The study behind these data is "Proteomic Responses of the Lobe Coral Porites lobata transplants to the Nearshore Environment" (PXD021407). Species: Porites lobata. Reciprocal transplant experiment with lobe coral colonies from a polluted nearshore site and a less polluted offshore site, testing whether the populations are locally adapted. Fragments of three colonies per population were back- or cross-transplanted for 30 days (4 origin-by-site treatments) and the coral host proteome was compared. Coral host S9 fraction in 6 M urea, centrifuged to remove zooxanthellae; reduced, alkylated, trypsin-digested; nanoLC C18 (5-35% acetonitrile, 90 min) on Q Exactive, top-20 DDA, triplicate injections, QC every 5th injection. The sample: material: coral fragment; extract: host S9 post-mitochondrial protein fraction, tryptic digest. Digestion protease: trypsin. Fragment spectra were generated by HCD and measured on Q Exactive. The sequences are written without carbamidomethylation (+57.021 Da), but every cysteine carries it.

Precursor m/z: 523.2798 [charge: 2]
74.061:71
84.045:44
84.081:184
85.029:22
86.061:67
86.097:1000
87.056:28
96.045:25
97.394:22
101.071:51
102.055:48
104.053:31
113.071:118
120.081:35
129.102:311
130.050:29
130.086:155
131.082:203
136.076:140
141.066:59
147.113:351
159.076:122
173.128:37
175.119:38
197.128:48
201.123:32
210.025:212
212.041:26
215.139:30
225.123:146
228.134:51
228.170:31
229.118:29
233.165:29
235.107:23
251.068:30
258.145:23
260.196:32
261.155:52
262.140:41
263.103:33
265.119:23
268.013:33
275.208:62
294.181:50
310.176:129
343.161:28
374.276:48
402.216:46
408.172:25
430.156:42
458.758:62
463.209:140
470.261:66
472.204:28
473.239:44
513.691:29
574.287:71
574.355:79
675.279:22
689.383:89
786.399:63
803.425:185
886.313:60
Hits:
  [Acetyl]-SINDAEVKK: 99%
Chemical formula: C44H76N12O17
Theoretical neutral mass: 1044.5451 Da
Precursor mass error: -0.1 ppm
Explained intensity: 58%
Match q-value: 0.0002
Protein: V-type proton ATPase subunit E (PLOB_00042417, A0ABN8PFW1)
Position in protein: 2-10
Measured neutral mass: 1044.545 Da
Stretches of unproven order: A5-E6
Fragment annotation:
immonium E-H2O: 84.045
immonium K-NH3: 84.081
immonium L/I: 86.097
immonium N: 87.056
a1: 102.055
y1-H2O: 129.102
b1: 130.050
y1-NH3: 130.086
y1: 147.113
int. EV-CO: 201.123
a2: 215.139
b2-H2O: 225.123
int. IN: 228.134
int. VK: 228.170
int. EV: 229.118
y2: 275.208
int. IND: 343.161
y3: 374.276
y7^2+: 402.216
int. NDAE: 430.156
y8^2+: 458.758
b4: 472.204
y5: 574.355
y6: 689.383
y7-NH3: 786.399
y7: 803.425